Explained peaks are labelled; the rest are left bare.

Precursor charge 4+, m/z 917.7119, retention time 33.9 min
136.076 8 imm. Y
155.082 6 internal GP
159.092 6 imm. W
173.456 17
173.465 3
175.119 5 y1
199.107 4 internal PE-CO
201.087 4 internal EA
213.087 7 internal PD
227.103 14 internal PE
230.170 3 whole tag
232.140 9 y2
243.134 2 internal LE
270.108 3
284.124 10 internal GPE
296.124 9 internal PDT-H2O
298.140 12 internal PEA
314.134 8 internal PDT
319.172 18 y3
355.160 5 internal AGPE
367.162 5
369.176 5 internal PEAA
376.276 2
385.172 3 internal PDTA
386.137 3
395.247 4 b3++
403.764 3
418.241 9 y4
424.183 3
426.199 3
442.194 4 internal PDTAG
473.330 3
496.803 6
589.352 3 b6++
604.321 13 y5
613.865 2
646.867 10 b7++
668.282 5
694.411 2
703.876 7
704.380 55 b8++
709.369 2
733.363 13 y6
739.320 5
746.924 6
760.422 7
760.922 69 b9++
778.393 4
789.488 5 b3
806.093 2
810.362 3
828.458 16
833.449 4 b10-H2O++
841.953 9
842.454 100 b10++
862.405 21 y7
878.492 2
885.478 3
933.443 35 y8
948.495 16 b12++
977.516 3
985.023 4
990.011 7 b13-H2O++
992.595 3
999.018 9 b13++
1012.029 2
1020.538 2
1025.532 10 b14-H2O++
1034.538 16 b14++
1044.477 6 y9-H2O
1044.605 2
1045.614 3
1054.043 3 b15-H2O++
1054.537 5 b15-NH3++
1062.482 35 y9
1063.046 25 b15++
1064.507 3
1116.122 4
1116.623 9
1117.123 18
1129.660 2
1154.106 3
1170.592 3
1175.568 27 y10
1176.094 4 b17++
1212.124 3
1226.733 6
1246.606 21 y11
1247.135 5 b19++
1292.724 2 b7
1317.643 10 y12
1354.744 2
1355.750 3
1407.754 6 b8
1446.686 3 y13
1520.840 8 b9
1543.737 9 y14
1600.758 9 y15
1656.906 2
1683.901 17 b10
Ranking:
1. (+229.16)-K(+229.16)SDLFQDDLYPDTAGPEAALEAEEWVSGR, near certain, 99%
PTMs: a TMT 6/10/11-plex tag on the N-terminus and a TMT 6/10/11-plex tag on K1
Molecular formula: C157[13C]8H249N37[15N]2O55
Monoisotopic mass: 3666.8095 Da
Precursor error: +2.4 ppm
Cleavages seen: 23 of 28
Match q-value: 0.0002
From protein: Coronin-1B (CORO1B, Q9BR76)
Protein positions: 355-383
Precursor neutral mass: 3666.818 Da

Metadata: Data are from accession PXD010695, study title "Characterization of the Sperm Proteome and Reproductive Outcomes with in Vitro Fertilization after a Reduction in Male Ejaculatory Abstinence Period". The origin of the sample is Homo sapiens. Sample conditions: material: sperm from semen; clinical group: normal. Digestion protease: trypsin. Fragmentation: HCD; instrument: Orbitrap Fusion.